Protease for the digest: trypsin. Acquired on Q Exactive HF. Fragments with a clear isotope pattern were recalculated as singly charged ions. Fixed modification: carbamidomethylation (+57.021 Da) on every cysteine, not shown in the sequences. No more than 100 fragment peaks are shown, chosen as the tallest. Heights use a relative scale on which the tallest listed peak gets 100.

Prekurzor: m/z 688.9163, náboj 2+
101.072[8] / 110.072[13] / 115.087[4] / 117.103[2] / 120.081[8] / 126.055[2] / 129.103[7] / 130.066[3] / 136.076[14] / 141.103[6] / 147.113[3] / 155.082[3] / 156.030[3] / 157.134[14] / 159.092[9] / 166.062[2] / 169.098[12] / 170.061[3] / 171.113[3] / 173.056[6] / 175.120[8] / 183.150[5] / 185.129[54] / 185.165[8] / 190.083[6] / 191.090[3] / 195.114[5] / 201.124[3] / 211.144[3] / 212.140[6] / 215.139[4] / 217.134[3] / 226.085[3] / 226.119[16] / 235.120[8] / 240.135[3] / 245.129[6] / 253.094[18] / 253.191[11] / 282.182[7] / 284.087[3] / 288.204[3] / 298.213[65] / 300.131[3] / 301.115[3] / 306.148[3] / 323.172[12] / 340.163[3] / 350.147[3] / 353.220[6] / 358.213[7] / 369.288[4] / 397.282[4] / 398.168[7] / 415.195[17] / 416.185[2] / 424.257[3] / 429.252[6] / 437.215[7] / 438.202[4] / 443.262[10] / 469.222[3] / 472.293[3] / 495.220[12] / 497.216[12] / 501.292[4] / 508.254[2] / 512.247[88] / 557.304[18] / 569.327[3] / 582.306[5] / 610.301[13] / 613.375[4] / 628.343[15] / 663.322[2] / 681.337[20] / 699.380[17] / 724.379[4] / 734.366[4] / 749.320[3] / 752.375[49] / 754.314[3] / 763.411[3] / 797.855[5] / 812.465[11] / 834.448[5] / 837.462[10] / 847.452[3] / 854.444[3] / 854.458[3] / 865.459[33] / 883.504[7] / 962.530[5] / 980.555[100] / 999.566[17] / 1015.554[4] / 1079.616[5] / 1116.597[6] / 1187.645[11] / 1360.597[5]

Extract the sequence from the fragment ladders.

The neutral mass calculated from the precursor m/z 688.9163 and charge 2+ is 1375.818 Da.

Reading the y ions from the C-terminus, with water plus a proton (19.018) as the start:
y1 147.113: +128.095 = K
y ion 443.262: +296.149 = an unread stretch
y ion 557.304: +114.042 = perhaps N, or G + G
y ion 628.343: +71.039 = A
y ion 699.380: +71.037 = A
y ion 812.465: +113.085 = L/I
y ion 883.504: +71.039 = A
y ion 980.555: +97.051 = P
y ion 1079.616: +99.061 = V
The gap from the last y ion to the whole peptide (MH+) is 297.21, which corresponds to an unread stretch

b ions in order from the N-terminus, measured from a proton (1.007):
b2 185.129: +184.122 = a gap that fits A + L/I (order open)
b3 298.213: +113.084 = L/I
b4 397.282: +99.069 = V

Putting the steps together: [184.122 Da]LVPALAA[114.042 Da][296.149 Da]K. This is not a full sequence. Leu and Ile weigh the same, so both are written L.

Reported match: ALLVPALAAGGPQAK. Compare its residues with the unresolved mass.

AL weighs 184.121, for the gap of 184.122.
GG weighs 114.043, for the gap of 114.042.
PQA weighs 296.148, for the gap of 296.149.
Whole peptide: calculated 1375.819 Da, measured 1375.818.

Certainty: firm
Identified fragments:
y1	147.113
y4	443.262
y6	557.304
y7	628.343
y8	699.380
y9	812.465
y10	883.504
y11	980.555
y12	1079.616
b2	185.129
b3	298.213
b4	397.282
y1-H2O	129.103
y2-NH3	201.124
a2	157.134
a4	369.288
int. PAL	282.182
int. GGPQ	340.163
int. PALA	353.220
int. PALAA	424.257
imm. Q	101.072